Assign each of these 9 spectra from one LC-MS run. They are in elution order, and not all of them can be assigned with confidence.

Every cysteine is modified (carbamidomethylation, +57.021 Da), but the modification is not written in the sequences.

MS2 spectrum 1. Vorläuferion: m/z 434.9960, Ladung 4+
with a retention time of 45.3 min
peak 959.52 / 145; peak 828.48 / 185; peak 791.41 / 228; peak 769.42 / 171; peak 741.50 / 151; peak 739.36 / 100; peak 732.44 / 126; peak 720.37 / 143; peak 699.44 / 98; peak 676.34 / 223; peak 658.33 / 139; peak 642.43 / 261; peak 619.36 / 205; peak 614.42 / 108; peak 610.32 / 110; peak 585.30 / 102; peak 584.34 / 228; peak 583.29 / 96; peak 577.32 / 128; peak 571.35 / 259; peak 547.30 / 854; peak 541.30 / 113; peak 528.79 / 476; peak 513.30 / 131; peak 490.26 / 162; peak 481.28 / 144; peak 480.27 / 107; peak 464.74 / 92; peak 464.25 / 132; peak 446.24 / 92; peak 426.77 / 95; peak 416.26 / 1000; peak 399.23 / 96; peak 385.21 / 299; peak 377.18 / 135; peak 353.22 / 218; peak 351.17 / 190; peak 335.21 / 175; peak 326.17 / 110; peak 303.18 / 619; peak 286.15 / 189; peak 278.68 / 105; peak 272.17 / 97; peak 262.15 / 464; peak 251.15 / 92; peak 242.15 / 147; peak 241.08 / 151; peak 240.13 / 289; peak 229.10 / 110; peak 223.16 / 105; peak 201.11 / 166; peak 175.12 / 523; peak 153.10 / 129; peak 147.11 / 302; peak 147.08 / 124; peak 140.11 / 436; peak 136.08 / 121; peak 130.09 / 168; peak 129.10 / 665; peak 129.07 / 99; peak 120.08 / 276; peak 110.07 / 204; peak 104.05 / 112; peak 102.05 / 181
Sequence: AKK(prop)EAPPMEKPEVVK
Assignment confidence: fair
Alternative assignments: AK(prop)KEAPPMEKPEVVK (speculative)
Positional isomers that this scan does not fully resolve.
Measured neutral mass: 1735.955 Da
Labelled peaks under the best match:
mz,ion
147.11,y1
571.35,y5
699.44,y6
828.48,y7
959.52,y8
480.27,y8++
528.79,y9++
577.32,y10++
385.21,y10+++
769.42,y13++
513.30,b4
584.34,b5
129.10,y1-H2O
130.09,y1-NH3
446.24,b8-H2O++
326.17,internal-PEV
583.29,internal-PPMEK
102.05,E immonium
104.05,M immonium

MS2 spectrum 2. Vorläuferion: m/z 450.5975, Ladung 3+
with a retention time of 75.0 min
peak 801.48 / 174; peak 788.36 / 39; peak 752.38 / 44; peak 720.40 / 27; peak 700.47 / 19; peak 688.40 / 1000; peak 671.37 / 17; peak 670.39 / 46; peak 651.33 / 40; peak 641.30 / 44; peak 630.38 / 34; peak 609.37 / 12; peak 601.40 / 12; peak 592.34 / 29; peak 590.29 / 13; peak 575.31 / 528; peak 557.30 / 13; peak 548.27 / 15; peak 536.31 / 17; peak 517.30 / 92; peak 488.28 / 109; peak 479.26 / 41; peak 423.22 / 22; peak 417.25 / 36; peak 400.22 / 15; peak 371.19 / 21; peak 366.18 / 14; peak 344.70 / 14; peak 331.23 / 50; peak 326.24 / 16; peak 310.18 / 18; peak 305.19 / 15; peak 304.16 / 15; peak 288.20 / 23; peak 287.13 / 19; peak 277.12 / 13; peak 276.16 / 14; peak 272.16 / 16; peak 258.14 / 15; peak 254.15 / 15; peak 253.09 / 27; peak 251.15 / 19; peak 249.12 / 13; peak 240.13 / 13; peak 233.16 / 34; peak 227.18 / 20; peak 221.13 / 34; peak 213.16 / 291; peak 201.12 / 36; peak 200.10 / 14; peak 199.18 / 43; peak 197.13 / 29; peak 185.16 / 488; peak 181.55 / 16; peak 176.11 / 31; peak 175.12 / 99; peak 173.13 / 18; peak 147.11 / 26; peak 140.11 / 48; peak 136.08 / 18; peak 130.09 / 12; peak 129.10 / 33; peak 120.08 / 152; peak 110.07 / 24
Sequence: LLHDLQIGEK(prop)K
Assignment confidence: tentative
Measured neutral mass: 1348.771 Da
Labelled peaks:
mz,ion
147.11,y1
331.23,y2
517.30,y4
630.38,y5
227.18,b2
479.26,b4
240.13,b4++
592.34,b5
720.40,b6
417.25,b7++
129.10,y1-H2O
130.09,y1-NH3
199.18,a2
110.07,H immonium

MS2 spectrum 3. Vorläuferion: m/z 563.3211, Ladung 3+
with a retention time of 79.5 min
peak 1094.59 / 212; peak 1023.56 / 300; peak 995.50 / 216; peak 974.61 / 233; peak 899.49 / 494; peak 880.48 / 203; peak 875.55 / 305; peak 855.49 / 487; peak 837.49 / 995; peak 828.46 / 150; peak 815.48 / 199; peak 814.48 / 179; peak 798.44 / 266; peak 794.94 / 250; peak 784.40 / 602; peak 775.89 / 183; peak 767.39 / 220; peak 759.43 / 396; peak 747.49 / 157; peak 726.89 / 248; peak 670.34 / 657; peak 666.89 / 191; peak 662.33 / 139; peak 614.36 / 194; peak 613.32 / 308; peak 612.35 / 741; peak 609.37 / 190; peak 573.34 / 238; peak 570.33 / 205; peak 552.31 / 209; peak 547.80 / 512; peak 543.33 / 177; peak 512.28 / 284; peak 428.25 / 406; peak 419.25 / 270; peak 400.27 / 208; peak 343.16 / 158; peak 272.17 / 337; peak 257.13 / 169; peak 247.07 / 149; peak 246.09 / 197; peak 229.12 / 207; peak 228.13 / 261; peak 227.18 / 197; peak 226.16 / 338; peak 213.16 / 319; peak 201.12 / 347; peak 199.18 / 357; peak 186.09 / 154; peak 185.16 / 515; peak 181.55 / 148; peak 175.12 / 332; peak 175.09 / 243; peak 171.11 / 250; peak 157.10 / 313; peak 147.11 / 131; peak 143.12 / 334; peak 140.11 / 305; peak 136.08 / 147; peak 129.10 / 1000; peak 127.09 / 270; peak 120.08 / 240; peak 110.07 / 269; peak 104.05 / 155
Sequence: VAGQDGSVVQFKIK(prop)R
Assignment confidence: tentative
Alternative assignments: VAGQDGSVVQFK(prop)IKR (tentative)
Positional isomers that this scan does not fully resolve.
Measured neutral mass: 1686.941 Da
Labelled peaks under the best match:
mz,ion
175.12,y1
747.49,y5
875.55,y6
974.61,y7
609.37,y10++
666.89,y11++
759.43,y13++
794.94,y14++
171.11,b2
228.13,b3
143.12,a2
120.08,F immonium

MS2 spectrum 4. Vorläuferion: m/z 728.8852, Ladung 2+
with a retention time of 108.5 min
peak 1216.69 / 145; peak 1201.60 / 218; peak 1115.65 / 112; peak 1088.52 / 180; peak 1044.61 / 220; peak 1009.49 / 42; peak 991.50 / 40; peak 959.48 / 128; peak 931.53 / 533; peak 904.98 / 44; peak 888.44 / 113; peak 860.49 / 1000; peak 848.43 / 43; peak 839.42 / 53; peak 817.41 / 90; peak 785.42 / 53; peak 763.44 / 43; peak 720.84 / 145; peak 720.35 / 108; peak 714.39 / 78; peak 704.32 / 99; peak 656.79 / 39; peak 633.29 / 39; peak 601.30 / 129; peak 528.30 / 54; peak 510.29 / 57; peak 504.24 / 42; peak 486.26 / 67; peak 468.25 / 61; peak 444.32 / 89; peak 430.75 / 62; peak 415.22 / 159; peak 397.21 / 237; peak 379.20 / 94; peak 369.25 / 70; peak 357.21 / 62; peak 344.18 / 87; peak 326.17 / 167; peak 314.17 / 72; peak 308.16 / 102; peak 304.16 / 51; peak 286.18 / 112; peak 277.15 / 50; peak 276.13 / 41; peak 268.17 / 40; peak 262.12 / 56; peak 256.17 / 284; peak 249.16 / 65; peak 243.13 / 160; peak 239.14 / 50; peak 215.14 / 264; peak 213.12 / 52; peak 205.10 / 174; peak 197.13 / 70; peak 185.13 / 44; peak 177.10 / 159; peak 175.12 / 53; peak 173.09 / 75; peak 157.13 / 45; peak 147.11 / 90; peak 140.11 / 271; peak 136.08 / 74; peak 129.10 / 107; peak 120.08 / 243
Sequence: AK(prop)LEAAIAEAEER
Assignment confidence: good
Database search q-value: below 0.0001 | Measured neutral mass: 1455.756 Da
Labelled peaks:
mz,ion
175.12,y1
304.16,y2
504.24,y4
633.29,y5
704.32,y6
817.41,y7
888.44,y8
959.48,y9
1088.52,y10
1201.60,y11
601.30,y11++
256.17,b2
369.25,b3
239.14,b2-NH3

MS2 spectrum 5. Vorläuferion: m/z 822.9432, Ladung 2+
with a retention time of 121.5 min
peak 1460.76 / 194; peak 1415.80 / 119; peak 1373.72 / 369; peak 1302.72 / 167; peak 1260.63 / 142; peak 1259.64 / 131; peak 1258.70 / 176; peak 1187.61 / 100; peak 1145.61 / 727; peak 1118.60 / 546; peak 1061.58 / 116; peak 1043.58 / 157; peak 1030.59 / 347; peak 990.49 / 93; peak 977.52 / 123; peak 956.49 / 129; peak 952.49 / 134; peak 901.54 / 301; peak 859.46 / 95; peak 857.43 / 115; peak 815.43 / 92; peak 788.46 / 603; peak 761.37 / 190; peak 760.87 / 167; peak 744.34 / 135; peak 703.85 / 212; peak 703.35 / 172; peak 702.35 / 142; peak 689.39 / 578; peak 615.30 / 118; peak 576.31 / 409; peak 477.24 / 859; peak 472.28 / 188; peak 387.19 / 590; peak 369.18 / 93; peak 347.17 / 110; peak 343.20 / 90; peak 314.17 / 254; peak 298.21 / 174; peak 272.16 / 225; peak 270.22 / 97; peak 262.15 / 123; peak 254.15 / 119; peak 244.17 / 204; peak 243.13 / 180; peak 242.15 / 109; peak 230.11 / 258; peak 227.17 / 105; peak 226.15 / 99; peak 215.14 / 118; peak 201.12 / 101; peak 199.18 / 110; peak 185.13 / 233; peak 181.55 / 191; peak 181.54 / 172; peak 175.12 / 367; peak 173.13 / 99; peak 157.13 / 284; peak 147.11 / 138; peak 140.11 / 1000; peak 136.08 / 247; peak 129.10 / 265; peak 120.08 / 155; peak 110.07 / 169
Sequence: K(prop)SDIDEIVLVGGSTR
Assignment confidence: fair
Alternative assignments: (prop)-KSDIDEIVLVGGSTR (speculative)
Positional isomers that this scan does not fully resolve.
Measured neutral mass: 1643.872 Da
Labelled peaks under the best match:
mz,ion
175.12,y1
477.24,y5
576.31,y6
689.39,y7
788.46,y8
901.54,y9
1030.59,y10
1145.61,y11
1258.70,y12
1373.72,y13
1460.76,y14
272.16,b2
387.19,b3
615.30,b5
744.34,b6
857.43,b7
956.49,b8
254.15,b2-H2O
369.18,b3-H2O
157.13,a1
244.17,a2
215.14,internal-EI-CO
243.13,internal-EI

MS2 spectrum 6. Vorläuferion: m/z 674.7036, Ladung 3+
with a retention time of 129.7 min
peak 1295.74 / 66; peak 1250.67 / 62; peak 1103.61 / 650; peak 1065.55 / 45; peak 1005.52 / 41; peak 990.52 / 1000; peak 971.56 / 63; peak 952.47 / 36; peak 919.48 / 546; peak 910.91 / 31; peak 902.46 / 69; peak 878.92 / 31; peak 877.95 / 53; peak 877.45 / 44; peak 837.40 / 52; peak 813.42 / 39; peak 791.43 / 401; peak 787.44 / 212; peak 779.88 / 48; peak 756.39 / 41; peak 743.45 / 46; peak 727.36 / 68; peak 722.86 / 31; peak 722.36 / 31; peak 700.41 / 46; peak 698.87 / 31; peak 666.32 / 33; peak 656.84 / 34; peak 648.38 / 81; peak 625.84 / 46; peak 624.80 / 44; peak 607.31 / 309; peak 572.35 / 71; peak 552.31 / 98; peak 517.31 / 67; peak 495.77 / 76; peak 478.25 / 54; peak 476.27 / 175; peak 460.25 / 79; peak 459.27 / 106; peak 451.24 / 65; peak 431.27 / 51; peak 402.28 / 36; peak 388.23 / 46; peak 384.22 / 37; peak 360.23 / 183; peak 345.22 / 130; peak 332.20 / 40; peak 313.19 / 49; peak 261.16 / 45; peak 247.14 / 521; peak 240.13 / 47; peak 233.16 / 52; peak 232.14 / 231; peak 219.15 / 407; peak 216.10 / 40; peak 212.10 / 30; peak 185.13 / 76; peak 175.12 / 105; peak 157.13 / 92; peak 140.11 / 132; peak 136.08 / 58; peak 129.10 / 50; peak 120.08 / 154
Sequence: ALSTDPAAPNLK(prop)SQLAAAAR
Assignment confidence: speculative
Measured neutral mass: 2021.089 Da
Labelled peaks:
mz,ion
175.12,y1
388.23,y4
459.27,y5
572.35,y6
700.41,y7
787.44,y8
971.56,y9
1295.74,y12
648.38,y12++
919.48,y18++
185.13,b2
727.36,b8
157.13,a2
240.13,internal-PAA
313.19,internal-QLA
384.22,internal-QLAA

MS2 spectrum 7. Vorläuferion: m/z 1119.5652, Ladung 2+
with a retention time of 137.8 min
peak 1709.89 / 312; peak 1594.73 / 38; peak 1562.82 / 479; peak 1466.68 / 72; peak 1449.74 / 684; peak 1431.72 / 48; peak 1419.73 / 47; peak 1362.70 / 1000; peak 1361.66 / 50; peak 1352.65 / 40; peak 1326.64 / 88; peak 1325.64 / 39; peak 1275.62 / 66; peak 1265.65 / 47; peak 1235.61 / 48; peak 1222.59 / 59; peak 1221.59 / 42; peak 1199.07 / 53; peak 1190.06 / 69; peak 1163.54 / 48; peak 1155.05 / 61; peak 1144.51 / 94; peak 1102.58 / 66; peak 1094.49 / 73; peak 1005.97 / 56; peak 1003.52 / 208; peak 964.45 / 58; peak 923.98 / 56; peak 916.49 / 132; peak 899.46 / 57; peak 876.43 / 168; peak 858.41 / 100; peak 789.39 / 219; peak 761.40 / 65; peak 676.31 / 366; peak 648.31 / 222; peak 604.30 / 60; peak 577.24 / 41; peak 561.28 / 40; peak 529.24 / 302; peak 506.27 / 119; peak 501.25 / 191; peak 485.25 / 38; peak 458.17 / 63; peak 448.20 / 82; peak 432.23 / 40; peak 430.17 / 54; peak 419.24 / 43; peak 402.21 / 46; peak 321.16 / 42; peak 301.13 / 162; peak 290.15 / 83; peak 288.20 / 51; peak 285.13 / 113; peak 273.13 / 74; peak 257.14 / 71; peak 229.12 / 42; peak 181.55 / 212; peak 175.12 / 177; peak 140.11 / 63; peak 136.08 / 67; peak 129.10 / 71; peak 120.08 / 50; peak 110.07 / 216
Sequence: VEYHFLSPYVSPK(prop)ESPFR
Assignment confidence: good
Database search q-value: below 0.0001 | Measured neutral mass: 2237.116 Da
Labelled peaks:
mz,ion
175.12,y1
419.24,y3
506.27,y4
916.49,y7
1003.52,y8
1102.58,y9
1265.65,y10
1362.70,y11
1449.74,y12
1562.82,y13
1709.89,y14
923.98,y15++
229.12,b2
529.24,b4
676.31,b5
789.39,b6
876.43,b7
1235.61,b10
402.21,y3-NH3
899.46,y7-NH3
1431.72,y12-H2O
858.41,b7-H2O
501.25,a4
648.31,a5
761.40,a6
257.14,internal-HF-CO
273.13,internal-YH-CO
285.13,internal-HF
301.13,internal-YH
430.17,internal-EYH
448.20,internal-YHF
485.25,internal-HFLS
561.28,internal-YHFL
577.24,internal-EYHF
110.07,H immonium
120.08,F immonium
136.08,Y immonium

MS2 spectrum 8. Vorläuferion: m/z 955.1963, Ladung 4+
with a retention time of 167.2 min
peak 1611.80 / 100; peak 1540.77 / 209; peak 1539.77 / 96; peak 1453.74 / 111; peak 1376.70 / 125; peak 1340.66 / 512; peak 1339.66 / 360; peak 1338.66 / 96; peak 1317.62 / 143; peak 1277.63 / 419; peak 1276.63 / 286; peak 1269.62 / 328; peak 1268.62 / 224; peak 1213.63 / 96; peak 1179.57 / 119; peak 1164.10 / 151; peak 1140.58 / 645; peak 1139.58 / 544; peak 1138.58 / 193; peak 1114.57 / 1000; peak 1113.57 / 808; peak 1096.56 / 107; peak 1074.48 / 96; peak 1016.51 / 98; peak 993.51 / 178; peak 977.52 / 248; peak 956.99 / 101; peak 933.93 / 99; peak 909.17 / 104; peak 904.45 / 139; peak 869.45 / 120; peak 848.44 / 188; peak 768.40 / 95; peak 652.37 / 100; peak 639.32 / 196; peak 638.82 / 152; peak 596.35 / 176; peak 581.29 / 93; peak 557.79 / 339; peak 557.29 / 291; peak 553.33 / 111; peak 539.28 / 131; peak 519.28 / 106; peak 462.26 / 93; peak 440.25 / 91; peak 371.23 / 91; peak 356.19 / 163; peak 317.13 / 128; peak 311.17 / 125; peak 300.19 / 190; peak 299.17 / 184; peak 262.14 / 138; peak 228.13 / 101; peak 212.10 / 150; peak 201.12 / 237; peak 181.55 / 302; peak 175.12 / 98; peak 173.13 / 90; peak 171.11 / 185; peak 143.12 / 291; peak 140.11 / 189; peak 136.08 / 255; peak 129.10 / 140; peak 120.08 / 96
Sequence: AVQGMLDFDYVCSRDEPSVAAMVYPFTGDHK(prop)QK
Assignment confidence: speculative
Measured neutral mass: 3816.756 Da
Labelled peaks:
mz,ion
596.35,y4
768.40,y6
869.45,y7
1016.51,y8
1113.57,y9
557.29,y9++
1276.63,y10
638.82,y10++
171.11,b2
299.17,b3
356.19,b4
129.10,y1-H2O
143.12,a2
317.13,internal-QGM
120.08,F immonium
136.08,Y immonium
557.79,y9++ M+1
639.32,y10++ M+1
1114.57,y9 M+1
1277.63,y10 M+1

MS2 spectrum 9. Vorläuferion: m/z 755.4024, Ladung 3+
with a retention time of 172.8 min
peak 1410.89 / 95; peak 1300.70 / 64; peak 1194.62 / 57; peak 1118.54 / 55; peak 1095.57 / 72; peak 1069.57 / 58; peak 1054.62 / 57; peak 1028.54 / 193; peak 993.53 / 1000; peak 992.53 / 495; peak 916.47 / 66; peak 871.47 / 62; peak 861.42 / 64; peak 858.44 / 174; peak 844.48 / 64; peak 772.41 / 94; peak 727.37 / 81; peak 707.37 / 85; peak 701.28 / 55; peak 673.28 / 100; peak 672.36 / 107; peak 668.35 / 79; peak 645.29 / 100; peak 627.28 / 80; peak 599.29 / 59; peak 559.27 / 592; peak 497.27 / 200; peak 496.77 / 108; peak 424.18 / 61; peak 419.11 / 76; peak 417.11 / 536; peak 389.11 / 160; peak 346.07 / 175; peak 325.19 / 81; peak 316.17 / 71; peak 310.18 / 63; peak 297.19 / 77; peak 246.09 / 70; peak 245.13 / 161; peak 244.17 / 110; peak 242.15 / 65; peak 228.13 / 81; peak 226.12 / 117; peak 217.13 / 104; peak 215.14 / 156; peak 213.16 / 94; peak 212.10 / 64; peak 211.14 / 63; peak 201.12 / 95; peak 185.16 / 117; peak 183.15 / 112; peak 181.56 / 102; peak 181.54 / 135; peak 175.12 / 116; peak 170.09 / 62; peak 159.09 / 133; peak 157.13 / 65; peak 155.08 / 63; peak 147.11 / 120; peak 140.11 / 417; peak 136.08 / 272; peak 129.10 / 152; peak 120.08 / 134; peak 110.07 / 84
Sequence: VLGSGAFGTVYK(prop)GLWIPEGEK
Assignment confidence: tentative
Measured neutral mass: 2263.185 Da
Labelled peaks:
mz,ion
147.11,y1
559.27,y5
672.36,y6
858.44,y7
1028.54,y9
213.16,b2
129.10,y1-H2O
871.47,b10-H2O
185.16,a2
120.08,F immonium
136.08,Y immonium
159.09,W immonium

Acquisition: Organisms in this study: Escherichia coli and Homo sapiens. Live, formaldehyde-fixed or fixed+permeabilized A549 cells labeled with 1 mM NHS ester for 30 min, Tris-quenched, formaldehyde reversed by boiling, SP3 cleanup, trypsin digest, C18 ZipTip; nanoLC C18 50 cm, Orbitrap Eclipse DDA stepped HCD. Sample details: strain: A549; material: cells; treatment: 4% formaldehyde fixation; dose: 1 mM labeling reagent; time: 30 min labeling; medium: Ham's F-12K with 10% FBS. Proteins were subjected to digestion with trypsin. MS/MS on Orbitrap Eclipse, fragmentation by HCD.